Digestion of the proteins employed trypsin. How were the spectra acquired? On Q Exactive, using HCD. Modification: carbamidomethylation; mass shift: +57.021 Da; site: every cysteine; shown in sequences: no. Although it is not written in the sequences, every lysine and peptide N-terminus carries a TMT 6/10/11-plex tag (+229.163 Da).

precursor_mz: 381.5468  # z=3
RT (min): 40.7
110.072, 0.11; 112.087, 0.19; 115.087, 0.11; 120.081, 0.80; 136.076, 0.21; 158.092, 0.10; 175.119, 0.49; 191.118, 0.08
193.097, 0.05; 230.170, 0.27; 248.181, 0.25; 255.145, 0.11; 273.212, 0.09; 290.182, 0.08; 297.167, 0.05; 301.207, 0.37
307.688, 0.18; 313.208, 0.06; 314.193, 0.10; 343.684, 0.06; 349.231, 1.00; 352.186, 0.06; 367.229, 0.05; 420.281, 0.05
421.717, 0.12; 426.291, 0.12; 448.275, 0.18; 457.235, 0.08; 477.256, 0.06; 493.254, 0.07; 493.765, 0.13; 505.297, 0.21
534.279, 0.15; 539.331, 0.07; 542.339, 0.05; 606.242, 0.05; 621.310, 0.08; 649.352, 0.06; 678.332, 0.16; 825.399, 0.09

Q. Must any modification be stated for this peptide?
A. No, there is none to report.

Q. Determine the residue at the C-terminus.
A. Arginine, R.

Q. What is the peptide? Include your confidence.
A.
- AFGSGYRR | 99%

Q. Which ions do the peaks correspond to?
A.
* 112.087 = Imm-R-NH3
* 120.081 = Imm-F
* 136.076 = Imm-Y
* 158.092 = y(1)-NH3
* 175.119 = y(1)
* 230.170 = intact tag
* 273.212 = a(1)
* 301.207 = b(1)
* 313.208 = y(2)-H2O
* 314.193 = y(2)-NH3
* 420.281 = a(2)
* 421.717 = y(7)²⁺
* 448.275 = b(2)
* 477.256 = y(3)-NH3
* 505.297 = b(3)
* 534.279 = y(4)-NH3
* 621.310 = y(5)-NH3
* 649.352 = b(5)
* 678.332 = y(6)-NH3
* 825.399 = y(7)-NH3

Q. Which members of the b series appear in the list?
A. b1, b2, b3 and b5.

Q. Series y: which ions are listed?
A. y1 and y7.